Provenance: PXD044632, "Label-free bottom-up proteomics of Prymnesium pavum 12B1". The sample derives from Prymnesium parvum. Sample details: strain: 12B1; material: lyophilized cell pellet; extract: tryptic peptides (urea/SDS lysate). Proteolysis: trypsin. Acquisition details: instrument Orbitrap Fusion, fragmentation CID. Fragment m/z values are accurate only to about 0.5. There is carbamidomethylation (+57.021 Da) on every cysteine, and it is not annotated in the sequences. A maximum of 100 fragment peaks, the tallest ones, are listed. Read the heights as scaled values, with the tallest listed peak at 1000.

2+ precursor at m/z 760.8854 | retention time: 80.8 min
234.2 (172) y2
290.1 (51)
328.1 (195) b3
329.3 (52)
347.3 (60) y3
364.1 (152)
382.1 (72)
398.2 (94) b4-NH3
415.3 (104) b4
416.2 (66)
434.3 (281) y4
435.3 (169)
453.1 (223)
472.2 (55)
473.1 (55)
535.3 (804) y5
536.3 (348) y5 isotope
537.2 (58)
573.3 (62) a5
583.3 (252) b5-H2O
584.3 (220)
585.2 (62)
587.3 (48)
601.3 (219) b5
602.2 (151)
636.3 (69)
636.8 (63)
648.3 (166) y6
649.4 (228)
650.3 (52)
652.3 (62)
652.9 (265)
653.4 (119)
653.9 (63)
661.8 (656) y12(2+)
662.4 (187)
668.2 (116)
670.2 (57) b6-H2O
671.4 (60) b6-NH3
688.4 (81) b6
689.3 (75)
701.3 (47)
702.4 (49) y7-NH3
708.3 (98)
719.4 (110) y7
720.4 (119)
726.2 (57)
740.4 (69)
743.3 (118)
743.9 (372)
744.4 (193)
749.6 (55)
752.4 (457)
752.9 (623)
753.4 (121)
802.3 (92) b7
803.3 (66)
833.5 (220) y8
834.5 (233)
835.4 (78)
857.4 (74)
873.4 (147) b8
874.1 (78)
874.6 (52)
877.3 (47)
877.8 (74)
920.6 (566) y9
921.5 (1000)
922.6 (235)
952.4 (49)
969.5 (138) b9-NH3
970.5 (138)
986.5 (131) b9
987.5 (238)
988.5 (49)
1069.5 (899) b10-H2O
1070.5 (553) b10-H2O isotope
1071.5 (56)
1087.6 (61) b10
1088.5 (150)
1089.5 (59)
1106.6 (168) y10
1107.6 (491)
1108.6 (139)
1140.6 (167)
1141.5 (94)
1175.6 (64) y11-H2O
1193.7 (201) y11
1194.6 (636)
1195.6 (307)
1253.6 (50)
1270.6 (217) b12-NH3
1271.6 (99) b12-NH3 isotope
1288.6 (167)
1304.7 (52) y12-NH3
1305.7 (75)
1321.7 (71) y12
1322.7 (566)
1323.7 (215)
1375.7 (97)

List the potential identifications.
AQQSWSNAITSISK (prob. 99%)

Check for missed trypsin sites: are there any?
There are none.

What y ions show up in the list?
y2, y3, y4, y5, y6, y7, y8, y9, y10, y11 and y12.

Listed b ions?
b3, b4, b5, b6, b7, b8, b9 and b10.

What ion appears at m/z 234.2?
You are looking at y2 at m/z 234.2, which corresponds to the last 2 residues (SK), charge 1+.